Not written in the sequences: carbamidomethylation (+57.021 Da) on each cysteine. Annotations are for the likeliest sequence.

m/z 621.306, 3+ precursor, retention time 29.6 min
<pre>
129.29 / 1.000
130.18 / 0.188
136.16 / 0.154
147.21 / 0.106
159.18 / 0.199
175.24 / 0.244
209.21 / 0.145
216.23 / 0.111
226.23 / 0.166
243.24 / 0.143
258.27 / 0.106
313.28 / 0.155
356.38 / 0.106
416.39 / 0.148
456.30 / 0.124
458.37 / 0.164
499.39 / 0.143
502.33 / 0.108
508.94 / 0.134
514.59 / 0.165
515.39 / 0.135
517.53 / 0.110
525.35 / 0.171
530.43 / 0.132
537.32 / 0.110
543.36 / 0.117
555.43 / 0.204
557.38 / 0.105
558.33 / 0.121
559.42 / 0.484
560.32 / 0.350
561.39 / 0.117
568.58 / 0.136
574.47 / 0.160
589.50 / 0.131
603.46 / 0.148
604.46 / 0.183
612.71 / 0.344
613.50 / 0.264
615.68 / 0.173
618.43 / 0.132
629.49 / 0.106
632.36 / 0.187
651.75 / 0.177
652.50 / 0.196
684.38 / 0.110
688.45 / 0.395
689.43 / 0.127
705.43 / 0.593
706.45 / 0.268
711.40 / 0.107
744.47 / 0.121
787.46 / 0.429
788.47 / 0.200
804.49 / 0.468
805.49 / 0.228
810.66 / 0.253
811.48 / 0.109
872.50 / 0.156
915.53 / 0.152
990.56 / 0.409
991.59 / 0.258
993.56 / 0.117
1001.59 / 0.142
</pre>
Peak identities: 175.24 (y1), 416.39 (y3), 618.43 (y5), 705.43 (y6), 804.49 (y7), 990.56 (y8), 603.46 (y10^2+), 810.66 (y14^2+), 243.24 (b2), 872.50 (b8), 226.23 (b2-NH3), 787.46 (y7-NH3 or b14^2+), 615.68 (p-H2O^3+), 159.18 (Imm-W), 706.45 (y6 M+1), 805.49 (y7 M+1), 991.59 (y8 M+1)
Proposed sequence: NKDSDPSKWVSSDQLR
Posterior probability: 0.99
PTMs: none; Cleavages seen: 8 of 15

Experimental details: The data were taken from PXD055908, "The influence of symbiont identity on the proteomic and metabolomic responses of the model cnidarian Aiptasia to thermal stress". Species of origin: Exaiptasia diaphana. Recorded for this sample: material: host tissue fraction (symbionts removed). Peptides were generated by digestion with trypsin. The fragmentation method was HCD, and the measurements were made on Orbitrap Fusion Lumos. MS2 resolution: low (0.5 m/z tolerance).